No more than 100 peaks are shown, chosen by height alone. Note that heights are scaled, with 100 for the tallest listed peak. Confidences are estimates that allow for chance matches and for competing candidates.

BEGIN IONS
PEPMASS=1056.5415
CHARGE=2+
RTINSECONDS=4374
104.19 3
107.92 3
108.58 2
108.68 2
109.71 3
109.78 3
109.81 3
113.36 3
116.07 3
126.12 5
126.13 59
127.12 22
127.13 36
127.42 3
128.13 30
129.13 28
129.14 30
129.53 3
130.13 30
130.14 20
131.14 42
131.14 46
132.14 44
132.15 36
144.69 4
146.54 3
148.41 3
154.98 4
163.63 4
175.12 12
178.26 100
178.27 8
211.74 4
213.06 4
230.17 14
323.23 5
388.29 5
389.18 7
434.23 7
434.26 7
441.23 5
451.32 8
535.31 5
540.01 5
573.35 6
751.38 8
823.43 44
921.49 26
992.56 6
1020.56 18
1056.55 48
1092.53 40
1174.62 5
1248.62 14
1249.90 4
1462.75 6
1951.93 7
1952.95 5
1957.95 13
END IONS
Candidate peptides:
- (tmtpro)-EESTLGVPGDFLETSAR 99%
Mods: a TMTpro tag on the N-terminus; Formula: C85[13C]7H147N21[15N]2O33; Monoisotopic mass: 2111.0707 Da; Cleavages seen: 10 of 16; Species: Mus musculus; Order not shown by the fragments: E2-S3, P8-G9, F11-E13, T14-A16
Annotated peaks:
- 126.12: tag reporter
- 126.13: tag reporter
- 127.12: tag reporter
- 127.13: tag reporter
- 128.13: tag reporter
- 129.13: tag reporter
- 129.14: tag reporter
- 130.13: tag reporter
- 130.14: tag reporter
- 131.14: tag reporter
- 131.14: tag reporter
- 132.14: tag reporter
- 132.15: tag reporter
- 175.12: y1
- 434.23: y4
- 434.26: b1
- 535.31: a2
- 751.38: b4
- 823.43: y7
- 921.49: b6
- 992.56: a7
- 1020.56: b7
- 1056.55: p++
- 1092.53: y10
- 1174.62: b9
- 1248.62: y12
- 1462.75: y14

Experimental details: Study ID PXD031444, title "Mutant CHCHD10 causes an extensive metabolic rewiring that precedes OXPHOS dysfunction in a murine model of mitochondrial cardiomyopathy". Biological source: Mus musculus. Heart tissue was minced, homogenized and lysed in 9 M urea, 50 mM Tris pH 8 with phosphatase and protease inhibitors. LC-MS/MS was run on an Orbitrap Fusion Lumos. Sample details: material: heart. Proteins were subjected to digestion with trypsin. Fragmentation: HCD; instrument: Orbitrap Fusion Lumos.